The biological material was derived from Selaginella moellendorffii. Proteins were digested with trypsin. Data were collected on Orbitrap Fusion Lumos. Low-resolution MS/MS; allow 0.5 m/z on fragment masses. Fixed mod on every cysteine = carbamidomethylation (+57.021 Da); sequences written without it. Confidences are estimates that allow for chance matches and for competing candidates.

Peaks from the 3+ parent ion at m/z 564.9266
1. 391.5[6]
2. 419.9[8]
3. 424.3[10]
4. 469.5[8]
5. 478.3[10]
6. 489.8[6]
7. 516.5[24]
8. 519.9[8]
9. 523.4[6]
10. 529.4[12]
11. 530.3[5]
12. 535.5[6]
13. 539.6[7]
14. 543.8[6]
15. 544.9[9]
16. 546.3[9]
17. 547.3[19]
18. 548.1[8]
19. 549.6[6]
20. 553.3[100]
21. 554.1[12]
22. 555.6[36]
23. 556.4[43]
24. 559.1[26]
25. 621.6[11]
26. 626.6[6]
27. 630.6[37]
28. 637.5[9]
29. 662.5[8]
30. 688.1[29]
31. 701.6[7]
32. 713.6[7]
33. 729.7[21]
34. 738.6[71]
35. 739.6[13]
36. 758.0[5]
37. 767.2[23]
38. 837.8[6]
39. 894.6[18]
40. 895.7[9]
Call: CGTDLDHGVTNVGYGK (near certain)
Modifications: only the fixed ones | Error: +0.4 ppm | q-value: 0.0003 | Order taken from the database: G2-T3, G13-K16
Annotated peaks:
m/z 424.3: y4
m/z 523.4: y5
m/z 637.5: y6
m/z 837.8: y8
m/z 894.6: y9
m/z 516.5: y10²⁺
m/z 630.6: y12²⁺
m/z 688.1: y13²⁺
m/z 767.2: y15²⁺
m/z 547.3: b5
m/z 662.5: b6
m/z 478.3: b9²⁺
m/z 621.6: y12-H2O²⁺
m/z 729.7: y14-H2O²⁺
m/z 469.5: b9-H2O²⁺
m/z 519.9: b10-H2O²⁺
m/z 738.6: y7 or y14²⁺
m/z 559.1: prec-H2O³⁺
m/z 548.1: b5 iso1
m/z 895.7: y9 iso1